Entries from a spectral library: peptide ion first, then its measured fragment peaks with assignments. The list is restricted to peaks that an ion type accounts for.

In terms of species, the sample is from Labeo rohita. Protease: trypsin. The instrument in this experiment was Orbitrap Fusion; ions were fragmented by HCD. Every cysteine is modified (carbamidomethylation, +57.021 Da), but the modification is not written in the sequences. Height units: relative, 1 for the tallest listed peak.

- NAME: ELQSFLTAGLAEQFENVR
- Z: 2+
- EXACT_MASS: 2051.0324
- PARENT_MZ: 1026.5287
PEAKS
1162.570(1.00) y10
1334.651(0.89) y12
1233.610(0.56) y11
992.470(0.55) y8
1447.740(0.46) y13
921.427(0.32) y7
440.210(0.25) b4-H2O
353.179(0.25) b3-H2O
792.396(0.24) y6
587.278(0.18) b5-H2O
1105.540(0.18) y9
101.070(0.15) Q immonium
242.148(0.14) int. LQ
664.335(0.14) y5
517.265(0.13) y4
371.192(0.13) b3
175.118(0.13) y1
1594.794(0.12) y14
458.227(0.11) b4
1131.579(0.11) b11
1681.834(0.11) y15
605.283(0.10) b5
120.079(0.09) F immonium
216.096(0.09) int. QS
388.226(0.09) y3
718.363(0.09) b6
230.112(0.09) int. TAG
801.406(0.09) b7-H2O
215.138(0.09) a2
198.085(0.08) int. QS-H2O
243.131(0.07) b2
Match probability: 0.99

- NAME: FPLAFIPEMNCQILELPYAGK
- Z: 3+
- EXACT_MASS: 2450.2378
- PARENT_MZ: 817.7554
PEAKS
535.283(1.00) y5
689.396(0.74) b6
890.489(0.67) y8
648.366(0.36) y6
1003.563(0.36) y9
777.405(0.33) y7
661.402(0.26) a6
915.487(0.24) b8
275.169(0.24) y3
576.315(0.22) b5
429.247(0.20) b4
332.158(0.17) int. PYA
120.080(0.17) F immonium
542.328(0.16) int. PLAFI
472.181(0.15) int. PEMN
760.272(0.15) int. PEMNCQ
289.095(0.14) int. CQ
243.131(0.14) int. LE
227.100(0.14) int. PE
1160.572(0.13) b10
1047.530(0.13) b9 isotope
261.123(0.12) int. PY
204.133(0.11) y2
1046.520(0.10) b9
104.052(0.10) M immonium
282.178(0.10) int. PLA
136.074(0.10) Y immonium
147.111(0.09) y1
129.100(0.09) y1-H2O
133.042(0.08) C(cam) immonium
Match probability: 0.99

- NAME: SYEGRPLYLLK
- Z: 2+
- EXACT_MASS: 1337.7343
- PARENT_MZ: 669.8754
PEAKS
1079.538(1.00) b9
147.112(0.74) y1
966.461(0.64) b8
223.106(0.62) a2
129.101(0.54) y1-H2O
260.195(0.46) y2
1192.627(0.44) b10
1051.548(0.39) a9
130.085(0.35) y1-NH3
136.074(0.34) Y immonium
803.401(0.18) b7
373.280(0.18) y3
483.733(0.18) b8++
593.266(0.17) b5
540.274(0.17) b9++
1088.635(0.17) y9
251.101(0.17) b2
480.300(0.12) y8++
959.601(0.10) y8
242.185(0.08) y2-H2O
536.338(0.07) y4
Match probability: 0.99

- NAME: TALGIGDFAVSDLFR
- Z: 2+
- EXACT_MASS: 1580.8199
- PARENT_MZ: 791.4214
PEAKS
1126.539(1.00) y10
120.079(0.48) F immonium
173.091(0.33) b2
1296.650(0.30) y12
343.195(0.26) b4
1069.518(0.21) y9
637.328(0.20) y5
954.488(0.20) y8
807.431(0.16) y7
1239.621(0.16) y11
175.118(0.16) y1
145.096(0.12) a2
Match probability: 0.99